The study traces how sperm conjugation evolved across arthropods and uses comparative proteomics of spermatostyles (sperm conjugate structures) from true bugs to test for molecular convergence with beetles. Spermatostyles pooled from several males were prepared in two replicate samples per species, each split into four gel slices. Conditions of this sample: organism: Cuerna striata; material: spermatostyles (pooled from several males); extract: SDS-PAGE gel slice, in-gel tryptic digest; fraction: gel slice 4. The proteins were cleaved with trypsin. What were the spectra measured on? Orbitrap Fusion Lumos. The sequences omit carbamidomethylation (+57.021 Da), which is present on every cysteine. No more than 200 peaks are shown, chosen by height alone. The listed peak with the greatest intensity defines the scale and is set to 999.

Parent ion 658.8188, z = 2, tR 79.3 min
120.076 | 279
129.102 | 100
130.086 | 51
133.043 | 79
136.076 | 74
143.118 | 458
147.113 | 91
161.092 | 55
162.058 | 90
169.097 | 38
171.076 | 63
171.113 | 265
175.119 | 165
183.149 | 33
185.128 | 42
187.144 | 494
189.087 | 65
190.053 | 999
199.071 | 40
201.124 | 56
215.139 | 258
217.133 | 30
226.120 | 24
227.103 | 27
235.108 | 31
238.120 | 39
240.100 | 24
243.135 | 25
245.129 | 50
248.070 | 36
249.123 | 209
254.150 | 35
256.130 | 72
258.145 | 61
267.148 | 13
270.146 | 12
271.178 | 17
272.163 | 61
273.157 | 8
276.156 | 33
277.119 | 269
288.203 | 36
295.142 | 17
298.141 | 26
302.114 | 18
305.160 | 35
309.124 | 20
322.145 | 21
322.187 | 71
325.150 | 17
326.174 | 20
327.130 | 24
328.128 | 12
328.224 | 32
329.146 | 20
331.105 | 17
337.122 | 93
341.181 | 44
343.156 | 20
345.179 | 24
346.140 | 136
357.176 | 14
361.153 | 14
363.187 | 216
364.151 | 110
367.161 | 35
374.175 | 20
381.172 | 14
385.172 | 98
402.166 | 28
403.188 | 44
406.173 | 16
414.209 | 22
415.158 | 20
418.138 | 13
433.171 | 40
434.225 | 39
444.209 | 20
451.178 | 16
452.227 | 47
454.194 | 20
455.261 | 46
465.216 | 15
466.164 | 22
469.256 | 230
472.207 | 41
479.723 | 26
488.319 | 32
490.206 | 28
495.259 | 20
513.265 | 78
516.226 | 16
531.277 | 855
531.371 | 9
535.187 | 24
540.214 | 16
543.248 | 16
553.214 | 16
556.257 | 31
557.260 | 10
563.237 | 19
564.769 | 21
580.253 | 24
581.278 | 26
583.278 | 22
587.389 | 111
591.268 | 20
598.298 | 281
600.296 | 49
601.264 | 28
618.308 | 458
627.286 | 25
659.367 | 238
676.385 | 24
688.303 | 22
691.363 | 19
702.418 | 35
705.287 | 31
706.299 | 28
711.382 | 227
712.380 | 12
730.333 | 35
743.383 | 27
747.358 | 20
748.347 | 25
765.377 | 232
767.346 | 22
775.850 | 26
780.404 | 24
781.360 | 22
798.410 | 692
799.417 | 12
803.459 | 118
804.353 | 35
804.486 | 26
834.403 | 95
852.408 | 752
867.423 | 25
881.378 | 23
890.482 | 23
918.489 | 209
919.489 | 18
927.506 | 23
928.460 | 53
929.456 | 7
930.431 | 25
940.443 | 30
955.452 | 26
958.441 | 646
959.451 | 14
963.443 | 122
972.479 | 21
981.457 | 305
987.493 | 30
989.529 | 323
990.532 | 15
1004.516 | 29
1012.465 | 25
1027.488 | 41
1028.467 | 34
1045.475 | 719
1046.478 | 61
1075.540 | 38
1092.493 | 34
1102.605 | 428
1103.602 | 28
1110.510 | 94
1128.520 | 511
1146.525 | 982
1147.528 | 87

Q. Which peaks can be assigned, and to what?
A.
133.043,immonium C(cam)
143.118,a2
171.113,b2
175.119,y1
254.150,b3-H2O
272.163,b3
305.160,y2-NH3
322.187,y2
341.181,b4-H2O
361.153,int. CSL
452.227,y3-NH3
469.256,y3
479.723,y7^2
598.298,y4
711.382,y5
712.380,y5 isotope
780.404,y6-H2O
798.410,y6
799.417,y6 isotope
940.443,y7-H2O
958.441,y7
959.451,y7 isotope
1045.475,y8
1046.478,y8 isotope
1128.520,y9-H2O
1146.525,y9
1147.528,y9 isotope

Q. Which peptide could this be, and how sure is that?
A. {"AVTSCSLEFFR": "confident, 99%"}
Probably co-isolated: TILADTDVTVLR (2+), giving b2 215.139, y2 288.203, b3 328.224, y4 488.319, y5 587.389, y6 702.418, y7 803.459, y8 918.489, y9 989.529, y10 1102.605